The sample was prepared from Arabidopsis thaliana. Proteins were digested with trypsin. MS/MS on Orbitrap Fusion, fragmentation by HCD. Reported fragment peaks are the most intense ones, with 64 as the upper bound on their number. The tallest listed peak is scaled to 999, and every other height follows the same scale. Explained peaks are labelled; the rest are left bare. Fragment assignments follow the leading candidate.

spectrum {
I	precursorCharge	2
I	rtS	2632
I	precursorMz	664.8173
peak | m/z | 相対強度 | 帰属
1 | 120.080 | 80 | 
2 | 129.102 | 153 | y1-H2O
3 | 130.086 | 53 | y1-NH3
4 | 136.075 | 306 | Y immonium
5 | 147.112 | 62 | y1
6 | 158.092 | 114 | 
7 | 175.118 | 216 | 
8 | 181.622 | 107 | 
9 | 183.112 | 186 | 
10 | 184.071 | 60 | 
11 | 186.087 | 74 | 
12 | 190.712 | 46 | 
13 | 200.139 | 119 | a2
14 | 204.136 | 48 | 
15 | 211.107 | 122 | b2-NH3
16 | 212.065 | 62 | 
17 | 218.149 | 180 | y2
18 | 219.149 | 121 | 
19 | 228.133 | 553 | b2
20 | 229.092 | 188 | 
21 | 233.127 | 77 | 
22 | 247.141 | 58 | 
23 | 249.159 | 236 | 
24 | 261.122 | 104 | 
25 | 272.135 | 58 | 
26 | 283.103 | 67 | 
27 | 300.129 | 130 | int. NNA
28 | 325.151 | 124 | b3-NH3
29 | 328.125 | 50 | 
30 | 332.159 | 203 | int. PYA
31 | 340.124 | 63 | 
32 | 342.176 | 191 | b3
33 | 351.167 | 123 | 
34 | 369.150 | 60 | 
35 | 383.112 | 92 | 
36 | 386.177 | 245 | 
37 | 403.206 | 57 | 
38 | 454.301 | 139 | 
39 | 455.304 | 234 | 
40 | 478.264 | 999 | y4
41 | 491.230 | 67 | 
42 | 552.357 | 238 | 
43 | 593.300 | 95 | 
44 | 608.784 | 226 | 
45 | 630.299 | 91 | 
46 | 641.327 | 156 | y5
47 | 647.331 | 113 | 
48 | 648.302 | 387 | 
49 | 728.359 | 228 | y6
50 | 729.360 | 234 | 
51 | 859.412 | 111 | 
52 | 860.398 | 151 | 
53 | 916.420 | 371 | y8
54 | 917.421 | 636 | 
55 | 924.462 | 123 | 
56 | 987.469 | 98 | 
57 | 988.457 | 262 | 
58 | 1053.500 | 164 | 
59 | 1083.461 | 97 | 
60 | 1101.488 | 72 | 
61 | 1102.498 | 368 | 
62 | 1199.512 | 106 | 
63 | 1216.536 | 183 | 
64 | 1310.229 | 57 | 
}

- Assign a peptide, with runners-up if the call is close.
  - INNAGMSYPYAK (prob. 99%)

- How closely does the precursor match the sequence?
  The error is -2.3 ppm relative to the theoretical m/z of 664.8188.